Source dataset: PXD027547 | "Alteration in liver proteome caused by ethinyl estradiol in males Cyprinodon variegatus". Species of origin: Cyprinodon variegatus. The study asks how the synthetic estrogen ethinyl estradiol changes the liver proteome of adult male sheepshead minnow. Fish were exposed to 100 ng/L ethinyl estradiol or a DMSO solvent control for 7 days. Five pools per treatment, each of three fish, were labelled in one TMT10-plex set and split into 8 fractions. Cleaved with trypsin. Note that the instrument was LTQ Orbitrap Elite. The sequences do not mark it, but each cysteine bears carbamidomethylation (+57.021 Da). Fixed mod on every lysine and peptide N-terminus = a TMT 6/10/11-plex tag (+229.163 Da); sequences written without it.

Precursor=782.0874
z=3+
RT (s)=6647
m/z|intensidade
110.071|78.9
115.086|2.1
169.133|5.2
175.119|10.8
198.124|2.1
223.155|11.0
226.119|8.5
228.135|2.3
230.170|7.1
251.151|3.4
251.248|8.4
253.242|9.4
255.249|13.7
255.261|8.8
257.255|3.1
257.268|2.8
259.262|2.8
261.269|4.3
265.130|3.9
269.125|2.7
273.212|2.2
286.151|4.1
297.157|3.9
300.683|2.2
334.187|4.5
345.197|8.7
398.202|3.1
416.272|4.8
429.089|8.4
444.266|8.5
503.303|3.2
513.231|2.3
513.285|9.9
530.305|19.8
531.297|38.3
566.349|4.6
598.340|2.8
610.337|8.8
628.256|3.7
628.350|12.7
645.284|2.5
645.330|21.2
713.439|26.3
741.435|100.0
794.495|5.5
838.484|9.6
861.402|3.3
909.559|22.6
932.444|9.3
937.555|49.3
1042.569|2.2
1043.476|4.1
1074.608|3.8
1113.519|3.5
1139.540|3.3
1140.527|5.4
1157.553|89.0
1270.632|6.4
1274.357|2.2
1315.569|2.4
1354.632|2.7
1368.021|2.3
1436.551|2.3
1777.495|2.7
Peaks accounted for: y1 (175.119), y4 (530.305), y5 (645.330), y7 (861.402), y8 (932.444), y10 (1157.553), y11 (1270.632), b1 (345.197), b2 (444.266), b3 (531.297), b4 (628.350), b5 (741.435), b6 (838.484), b7 (937.555), b8 (1074.608), y2-NH3 (286.151), y9-NH3 (1043.476), y10-H2O (1139.540), y10-NH3 (1140.527), b3-H2O (513.285), b4-H2O (610.337), a2 (416.272), a3 (503.303), a5 (713.439), a7 (909.559), PQ-CO internal (198.124), HI-CO internal (223.155), PQ internal (226.119), QV internal (228.135), HI internal (251.151), PQA internal (297.157), PVH internal (334.187), PQAT internal (398.202), PQATD internal (513.231), PQATDD internal (628.256), Imm-H (110.071), intact tag (230.170)
Proposed peptides:
- DVSPLPVHIPQATDDQVQR: near certain, 99%
PTMs: only the fixed ones; Formula: C99[13C]4H167N28[15N]O33; Error: +0.8 ppm; Bond coverage: 14 of 18; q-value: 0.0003; Protein: 2-hydroxyacyl-CoA lyase 2 (A0A3Q2DE02); Organism: Cyprinodon variegatus